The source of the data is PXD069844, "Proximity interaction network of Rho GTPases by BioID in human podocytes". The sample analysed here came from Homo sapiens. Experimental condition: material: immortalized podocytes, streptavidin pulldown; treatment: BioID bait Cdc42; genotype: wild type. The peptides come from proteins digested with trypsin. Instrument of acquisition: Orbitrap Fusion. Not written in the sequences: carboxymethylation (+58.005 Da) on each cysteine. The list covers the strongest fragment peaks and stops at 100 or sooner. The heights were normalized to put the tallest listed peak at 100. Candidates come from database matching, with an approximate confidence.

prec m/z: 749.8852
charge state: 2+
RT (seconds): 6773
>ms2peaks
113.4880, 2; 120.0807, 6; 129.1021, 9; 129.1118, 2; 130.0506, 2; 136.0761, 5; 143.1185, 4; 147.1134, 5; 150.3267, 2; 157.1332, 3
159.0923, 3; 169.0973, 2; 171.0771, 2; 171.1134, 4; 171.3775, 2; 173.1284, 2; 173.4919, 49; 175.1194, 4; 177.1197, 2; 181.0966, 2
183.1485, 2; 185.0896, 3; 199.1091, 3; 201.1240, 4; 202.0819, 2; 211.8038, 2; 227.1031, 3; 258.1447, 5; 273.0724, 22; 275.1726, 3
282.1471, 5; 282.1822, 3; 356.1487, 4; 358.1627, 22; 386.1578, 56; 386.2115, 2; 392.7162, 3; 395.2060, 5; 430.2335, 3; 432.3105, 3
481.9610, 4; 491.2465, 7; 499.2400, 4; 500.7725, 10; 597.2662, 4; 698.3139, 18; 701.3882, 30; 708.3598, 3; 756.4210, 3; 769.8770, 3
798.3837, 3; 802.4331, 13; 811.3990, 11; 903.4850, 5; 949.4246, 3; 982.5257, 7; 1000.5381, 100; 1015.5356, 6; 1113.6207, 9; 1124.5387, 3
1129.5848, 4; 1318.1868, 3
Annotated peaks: 147.1134 is y1, 275.1726 is y2, 491.2465 is y4, 701.3882 is y6, 802.4331 is y7, 903.4850 is y8, 1000.5381 is y9, 500.7725 is y9++, 1113.6207 is y10, 273.0724 is b2, 386.1578 is b3, 499.2400 is b4, 798.3837 is b7, 129.1021 is y1-H2O, 258.1447 is y2-NH3, 392.7162 is y7-H2O++, 982.5257 is y9-H2O, 358.1627 is a3, 171.1134 is int. PT-CO, 173.1284 is int. IS-CO, 181.0966 is int. PT-H2O, 199.1091 is int. PT, 201.1240 is int. IS
Interpretation: [+27.9949]-DEILPTTPISEQK
Confidence in the match: probable, 85%
Explained intensity: 63%